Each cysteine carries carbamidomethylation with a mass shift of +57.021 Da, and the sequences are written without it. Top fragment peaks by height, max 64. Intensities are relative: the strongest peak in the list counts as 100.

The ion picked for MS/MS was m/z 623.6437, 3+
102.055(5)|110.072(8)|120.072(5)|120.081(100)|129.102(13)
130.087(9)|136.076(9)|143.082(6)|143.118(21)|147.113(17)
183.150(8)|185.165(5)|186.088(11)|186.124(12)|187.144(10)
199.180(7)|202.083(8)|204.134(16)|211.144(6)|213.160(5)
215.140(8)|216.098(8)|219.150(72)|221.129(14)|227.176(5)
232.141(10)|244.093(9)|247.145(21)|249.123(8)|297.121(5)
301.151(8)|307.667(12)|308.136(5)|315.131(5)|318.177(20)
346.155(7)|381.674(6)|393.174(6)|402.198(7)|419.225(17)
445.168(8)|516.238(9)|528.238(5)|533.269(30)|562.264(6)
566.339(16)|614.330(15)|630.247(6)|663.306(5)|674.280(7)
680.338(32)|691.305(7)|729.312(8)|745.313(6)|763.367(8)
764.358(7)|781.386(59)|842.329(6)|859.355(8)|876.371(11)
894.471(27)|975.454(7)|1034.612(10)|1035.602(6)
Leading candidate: FVSNNEANVLTFNTNGK 99%
Elemental formula: C81H125N23O28; Precursor mass error: +1.5 ppm; Bonds covered: 11 of 16
Labelled peaks:
102.055: imm(E)
120.081: imm(F)
129.102: y1-H2O
130.087: y1-NH3
147.113: y1
185.165: VL-CO internal
186.088: AN internal
186.124: y2-H2O
187.144: LT-CO internal
202.083: SN internal
204.134: y2
213.160: VL internal
215.140: LT internal
216.098: NT internal
219.150: a2
221.129: TF-CO internal
244.093: NE internal
247.145: b2
249.123: TF internal
297.121: NEA-H2O internal
301.151: y3-NH3
315.131: NEA internal
318.177: y3
402.198: y4-NH3
419.225: y4
445.168: SNNE internal
516.238: y5-NH3
533.269: y5
562.264: b5
663.306: y6-NH3
674.280: b6-NH3
680.338: y6
691.305: b6
745.313: b7-NH3
763.367: y7-H2O
764.358: y7-NH3
781.386: y7
859.355: b8-NH3
894.471: y8
975.454: b9

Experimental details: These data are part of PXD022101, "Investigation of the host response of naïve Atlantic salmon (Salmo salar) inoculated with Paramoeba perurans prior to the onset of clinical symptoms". The sample derives from Salmo salar. Serum diluted in Tris/SDS buffer, reduced with DTT, FASP clean-up, iodoacetamide alkylation, trypsin digestion, C18 StageTip desalting; 60 min C18 nanoLC gradient, Q Exactive data-dependent top-12 HCD, label-free. The sample: material: blood serum. Protein digestion was performed with trypsin. Acquisition details: instrument Q Exactive, fragmentation HCD.